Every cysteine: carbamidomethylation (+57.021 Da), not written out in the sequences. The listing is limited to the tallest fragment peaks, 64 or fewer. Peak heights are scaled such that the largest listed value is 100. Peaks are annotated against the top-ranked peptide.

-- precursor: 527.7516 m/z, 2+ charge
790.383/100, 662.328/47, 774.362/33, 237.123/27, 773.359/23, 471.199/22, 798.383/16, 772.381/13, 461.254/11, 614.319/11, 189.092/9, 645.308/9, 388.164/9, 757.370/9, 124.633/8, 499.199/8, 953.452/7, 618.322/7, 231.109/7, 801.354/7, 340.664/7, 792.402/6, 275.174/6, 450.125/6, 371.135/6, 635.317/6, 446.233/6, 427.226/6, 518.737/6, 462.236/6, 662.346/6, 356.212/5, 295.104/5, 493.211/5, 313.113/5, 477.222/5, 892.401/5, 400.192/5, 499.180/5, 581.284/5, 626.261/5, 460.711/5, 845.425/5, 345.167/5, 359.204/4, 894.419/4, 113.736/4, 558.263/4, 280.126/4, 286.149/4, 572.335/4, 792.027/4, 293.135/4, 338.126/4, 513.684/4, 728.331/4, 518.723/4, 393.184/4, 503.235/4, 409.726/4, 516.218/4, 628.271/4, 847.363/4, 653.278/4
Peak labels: 275.174 y2, 461.254 y3, 662.328 y5, 790.383 y6, 953.452 y7, 477.222 y7++, 393.184 b3, 558.263 y4-NH3, 645.308 y5-NH3, 772.381 y6-H2O, 773.359 y6-NH3, 237.123 a2, 518.737 precursor-H2O++, 388.164 internal-SNW
Suggested sequence: TYQSNWQK
Reliability: 99%
Competing matches: none in contention
PTMs: none
Formula: C47H67N13O15
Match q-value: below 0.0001
Taxon: Schizosaccharomyces pombe

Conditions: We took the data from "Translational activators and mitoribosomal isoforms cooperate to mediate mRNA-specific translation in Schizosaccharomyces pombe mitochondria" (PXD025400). Derived from Schizosaccharomyces pombe 927. Sample conditions: material: mitochondria; extract: anti-cMyc immunoprecipitate. enzyme=trypsin. Acquired on timsTOF Pro.